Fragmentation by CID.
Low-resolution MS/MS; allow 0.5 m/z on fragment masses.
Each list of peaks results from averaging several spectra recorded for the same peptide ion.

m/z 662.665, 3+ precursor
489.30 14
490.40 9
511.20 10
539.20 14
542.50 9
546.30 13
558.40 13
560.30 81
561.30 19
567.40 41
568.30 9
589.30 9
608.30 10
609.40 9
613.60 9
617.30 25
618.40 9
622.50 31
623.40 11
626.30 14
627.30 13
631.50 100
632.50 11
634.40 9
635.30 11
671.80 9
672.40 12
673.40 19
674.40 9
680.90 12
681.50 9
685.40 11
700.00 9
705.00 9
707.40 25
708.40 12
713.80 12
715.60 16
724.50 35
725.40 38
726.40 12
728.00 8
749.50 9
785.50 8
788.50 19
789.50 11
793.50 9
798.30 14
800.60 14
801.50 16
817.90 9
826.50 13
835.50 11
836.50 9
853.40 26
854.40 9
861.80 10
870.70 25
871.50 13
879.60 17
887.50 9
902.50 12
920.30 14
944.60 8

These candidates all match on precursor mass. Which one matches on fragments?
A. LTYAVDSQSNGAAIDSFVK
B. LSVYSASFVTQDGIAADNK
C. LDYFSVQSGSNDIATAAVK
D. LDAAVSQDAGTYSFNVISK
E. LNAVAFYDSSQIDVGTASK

It is C, LDYFSVQSGSNDIATAAVK.

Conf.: near certain, 99%
Annotated peaks: y5 = 489.30, b4 = 539.20, y6 = 560.30, y6 iso1 = 561.30, y12++ = 567.40, b5-H2O = 608.30, y13-H2O++ = 622.50, b5 = 626.30, y13++ = 631.50, y7 = 673.40, y7 iso1 = 674.40, y14++ = 680.90, b13++ = 713.80, y15++ = 724.50, b6 = 725.40, b6 iso1 = 726.40, b14++ = 749.50, y8 = 788.50, y8 iso1 = 789.50, b7 = 853.40, b7 iso1 = 854.40, y17++ = 879.60, y9 = 902.50